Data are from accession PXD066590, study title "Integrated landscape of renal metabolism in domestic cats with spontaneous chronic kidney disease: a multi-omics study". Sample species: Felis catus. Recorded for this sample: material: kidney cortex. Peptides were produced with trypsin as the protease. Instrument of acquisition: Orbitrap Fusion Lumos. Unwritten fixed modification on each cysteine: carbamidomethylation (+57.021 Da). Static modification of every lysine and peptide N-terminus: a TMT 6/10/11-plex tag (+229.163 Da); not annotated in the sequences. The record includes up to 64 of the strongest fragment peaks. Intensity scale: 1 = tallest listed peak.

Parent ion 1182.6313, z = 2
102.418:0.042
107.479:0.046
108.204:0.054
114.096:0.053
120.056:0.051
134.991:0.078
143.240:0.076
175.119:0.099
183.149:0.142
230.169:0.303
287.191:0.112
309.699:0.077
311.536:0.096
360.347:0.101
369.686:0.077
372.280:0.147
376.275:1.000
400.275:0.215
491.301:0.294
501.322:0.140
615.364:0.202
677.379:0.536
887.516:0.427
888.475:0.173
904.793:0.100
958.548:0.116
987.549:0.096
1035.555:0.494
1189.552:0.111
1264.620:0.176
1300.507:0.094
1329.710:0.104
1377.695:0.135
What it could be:
1) GITNLCVIGGDGSLTGANIFR: 0.99
Modifications: only the fixed ones | Formula: C99[13C]4H171N28[15N]O32S | Calculated mass: 2363.2470 Da | Explained intensity: 49% | Backbone bonds with an ion: 10 of 20 | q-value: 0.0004 | Stretches of unproven order: L5-C6, G9-D11, G12-T15, G16-F20
Explained peaks: [(175.119, "y1"), (677.379, "y6"), (1035.555, "y10"), (1264.620, "y13"), (1377.695, "y14"), (287.191, "b1"), (400.275, "b2"), (501.322, "b3"), (615.364, "b4"), (888.475, "b6"), (987.549, "b7"), (1329.710, "b11"), (372.280, "a2"), (230.169, "intact tag")]